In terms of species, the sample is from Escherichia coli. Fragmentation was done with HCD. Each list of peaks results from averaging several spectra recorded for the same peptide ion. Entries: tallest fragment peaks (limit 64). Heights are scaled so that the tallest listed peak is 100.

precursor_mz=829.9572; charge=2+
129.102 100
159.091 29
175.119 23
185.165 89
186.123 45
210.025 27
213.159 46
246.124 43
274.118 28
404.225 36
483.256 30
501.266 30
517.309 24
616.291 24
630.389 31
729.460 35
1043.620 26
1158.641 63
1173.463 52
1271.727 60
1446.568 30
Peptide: DSGKLDNTVVIITAGR
Certainty: high, 99%
Modified residues: none | Calculated monoisotopic mass: 1657.8999 Da | Matched intensity: 64% | Source protein: Inner membrane protein YejM (yejM, P0AD27) | Location: 436-451
Interpreted peaks: y1 (175.119); y4 (404.225); y5 (517.309); y6 (630.389); y7 (729.460); y10 (1043.620); y11 (1158.641); y12 (1271.727); b5 (501.266); b6 (616.291); b5-H2O (483.256); int VI-CO (185.165); int GK (186.123); int VI (213.159)